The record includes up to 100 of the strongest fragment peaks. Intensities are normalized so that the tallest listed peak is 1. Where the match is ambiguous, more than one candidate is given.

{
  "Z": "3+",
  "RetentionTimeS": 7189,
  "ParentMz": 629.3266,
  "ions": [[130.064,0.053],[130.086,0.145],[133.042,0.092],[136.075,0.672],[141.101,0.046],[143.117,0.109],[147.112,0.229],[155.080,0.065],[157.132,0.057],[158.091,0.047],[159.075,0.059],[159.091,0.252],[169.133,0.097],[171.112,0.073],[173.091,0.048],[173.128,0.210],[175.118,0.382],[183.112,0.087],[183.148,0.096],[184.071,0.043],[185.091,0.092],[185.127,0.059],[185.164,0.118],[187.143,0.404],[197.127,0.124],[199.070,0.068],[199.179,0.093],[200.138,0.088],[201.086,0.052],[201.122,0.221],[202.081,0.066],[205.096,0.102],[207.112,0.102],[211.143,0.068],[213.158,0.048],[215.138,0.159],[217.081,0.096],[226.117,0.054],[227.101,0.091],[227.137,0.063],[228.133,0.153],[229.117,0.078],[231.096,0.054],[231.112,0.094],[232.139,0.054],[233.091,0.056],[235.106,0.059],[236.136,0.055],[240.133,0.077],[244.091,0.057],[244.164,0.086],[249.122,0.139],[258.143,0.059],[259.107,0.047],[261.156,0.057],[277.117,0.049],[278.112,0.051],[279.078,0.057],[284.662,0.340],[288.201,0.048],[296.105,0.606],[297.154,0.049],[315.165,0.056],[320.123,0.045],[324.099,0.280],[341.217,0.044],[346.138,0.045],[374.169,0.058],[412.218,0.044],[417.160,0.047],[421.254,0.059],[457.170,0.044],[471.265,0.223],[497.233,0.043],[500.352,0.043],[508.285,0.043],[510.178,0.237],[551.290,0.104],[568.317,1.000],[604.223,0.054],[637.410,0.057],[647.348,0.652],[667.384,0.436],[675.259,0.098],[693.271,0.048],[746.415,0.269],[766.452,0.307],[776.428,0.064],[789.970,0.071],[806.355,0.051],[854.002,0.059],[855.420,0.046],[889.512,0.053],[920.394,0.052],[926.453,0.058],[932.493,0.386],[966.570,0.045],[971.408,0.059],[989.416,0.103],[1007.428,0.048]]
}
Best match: EFSEEALNSLVVPPAQR [very high, 99%]
PTMs: none; Formula: C83H132N22O28; Theoretical neutral mass: 1884.9581 Da; Precursor mass error: -0.1 ppm; Share of listed intensity explained: 30%; Cleavages seen: 10 of 16; Protein match: ADP-ribose pyrophosphatase, mitochondrial (NUDT9, A0A671U0Q1); Species: Sparus aurata; Neutral mass: 1884.958 Da; Residues the ladder does not order: E1-F2, S3-A6, P14-Q16
Fragment matches: 158.091 is y1-17, 175.118 is y1, 236.136 is y4^2, 249.122 is a2, 259.107 is b2-18, 277.117 is b2, 284.662 is y5^2, 297.154 is internal PAQ, 315.165 is internal LNS, 346.138 is b3-18, 417.160 is internal SEEA, 471.265 is y4, 551.290 is y5-17, 568.317 is y5, 604.223 is b5-18, 667.384 is y6, 675.259 is b6-18, 693.271 is b6, 766.452 is y7, 806.355 is b7, 920.394 is b8, 966.570 is y9, 989.416 is b9-18, 1007.428 is b9

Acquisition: The sample comes from Sparus aurata. The enzyme used for digestion was trypsin. Instrument: Q Exactive.